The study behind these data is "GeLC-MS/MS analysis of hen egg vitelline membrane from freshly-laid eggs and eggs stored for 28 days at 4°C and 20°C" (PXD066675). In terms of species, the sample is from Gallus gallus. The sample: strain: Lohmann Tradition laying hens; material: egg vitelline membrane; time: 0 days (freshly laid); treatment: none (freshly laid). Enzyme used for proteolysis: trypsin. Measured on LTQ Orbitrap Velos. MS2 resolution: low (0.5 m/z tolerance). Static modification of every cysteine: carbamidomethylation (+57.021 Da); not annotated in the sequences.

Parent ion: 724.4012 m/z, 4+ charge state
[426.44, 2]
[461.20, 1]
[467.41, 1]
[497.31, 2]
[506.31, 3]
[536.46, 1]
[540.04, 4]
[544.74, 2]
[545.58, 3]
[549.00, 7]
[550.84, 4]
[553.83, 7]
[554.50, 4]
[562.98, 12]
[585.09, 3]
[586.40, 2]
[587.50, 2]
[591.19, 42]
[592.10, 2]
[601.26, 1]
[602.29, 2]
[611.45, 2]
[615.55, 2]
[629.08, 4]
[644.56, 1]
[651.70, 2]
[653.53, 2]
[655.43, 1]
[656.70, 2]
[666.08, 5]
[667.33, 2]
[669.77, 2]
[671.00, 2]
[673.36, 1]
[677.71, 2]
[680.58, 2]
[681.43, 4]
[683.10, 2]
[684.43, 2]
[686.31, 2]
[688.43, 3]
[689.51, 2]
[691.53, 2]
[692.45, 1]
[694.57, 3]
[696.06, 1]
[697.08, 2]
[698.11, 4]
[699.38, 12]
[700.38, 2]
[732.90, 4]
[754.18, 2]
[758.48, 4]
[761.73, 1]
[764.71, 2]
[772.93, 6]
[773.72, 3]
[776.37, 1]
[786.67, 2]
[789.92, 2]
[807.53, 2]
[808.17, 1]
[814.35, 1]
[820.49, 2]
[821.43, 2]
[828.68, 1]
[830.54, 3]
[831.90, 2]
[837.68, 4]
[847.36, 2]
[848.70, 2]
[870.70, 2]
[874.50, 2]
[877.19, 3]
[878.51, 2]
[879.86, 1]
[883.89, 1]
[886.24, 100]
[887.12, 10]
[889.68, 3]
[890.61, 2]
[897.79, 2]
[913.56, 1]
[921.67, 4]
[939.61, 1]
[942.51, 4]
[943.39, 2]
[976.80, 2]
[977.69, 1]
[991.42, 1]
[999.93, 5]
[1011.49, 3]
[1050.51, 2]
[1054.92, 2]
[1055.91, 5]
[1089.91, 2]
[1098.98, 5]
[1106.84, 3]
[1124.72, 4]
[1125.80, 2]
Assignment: GKGLTEIPTNLPETITEIRLEQNSIK
Est. probability: 99%
Modified residues: none
Chemical formula: C126H216N34O43
Calculated mass: 2893.5761 Da
Precursor error: -0.1 ppm
Explained intensity: 47%
Backbone bonds with an ion: 5 of 25
Observed mass: 2893.576 Da
Order taken from the database: G1-E6, P8-N10, P12-E13, T14-K26
Matched peaks: b11²⁺ 562.98 | b6 586.40 | y15³⁺ 591.19 | b7-H2O 681.43 | b7 699.38 | y13²⁺ 772.93 | y15²⁺ 886.24 | y16²⁺ 942.51 | b10 1011.49 | b11 1124.72 | b11 iso1 1125.80